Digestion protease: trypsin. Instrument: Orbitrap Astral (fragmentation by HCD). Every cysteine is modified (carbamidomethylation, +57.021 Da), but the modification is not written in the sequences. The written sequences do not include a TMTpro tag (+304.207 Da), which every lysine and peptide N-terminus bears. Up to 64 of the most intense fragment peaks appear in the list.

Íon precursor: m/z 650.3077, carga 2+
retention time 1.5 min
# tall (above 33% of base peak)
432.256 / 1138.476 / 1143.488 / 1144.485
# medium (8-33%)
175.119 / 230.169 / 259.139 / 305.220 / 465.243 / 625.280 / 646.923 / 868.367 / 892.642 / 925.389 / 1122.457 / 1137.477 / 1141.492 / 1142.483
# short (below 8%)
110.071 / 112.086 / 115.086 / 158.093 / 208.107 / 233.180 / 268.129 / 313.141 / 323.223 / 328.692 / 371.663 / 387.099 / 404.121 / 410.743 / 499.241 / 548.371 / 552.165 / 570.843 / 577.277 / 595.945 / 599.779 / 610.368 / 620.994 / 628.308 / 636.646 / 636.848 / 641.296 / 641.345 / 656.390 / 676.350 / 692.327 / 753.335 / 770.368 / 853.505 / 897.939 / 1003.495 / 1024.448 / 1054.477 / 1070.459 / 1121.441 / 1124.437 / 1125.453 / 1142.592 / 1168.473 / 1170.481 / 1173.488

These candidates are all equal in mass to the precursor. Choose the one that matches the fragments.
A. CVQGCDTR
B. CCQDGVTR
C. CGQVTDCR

Select B (CCQDGVTR). b and y ion matches: 3 for A, 8 for B and 2 for C.

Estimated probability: 99%
Peak identities:
- y4, 432.256
- y1, 175.119
- b1, 465.243
- y2-NH3, 259.139
- b4, 868.367
- b5, 925.389
- b2, 625.280
- y1-NH3, 158.093
- precursor-H2O(2+), 641.296
- b6, 1024.448
- imm. R-NH3, 112.086
- b3, 753.335
- int CQD, 404.121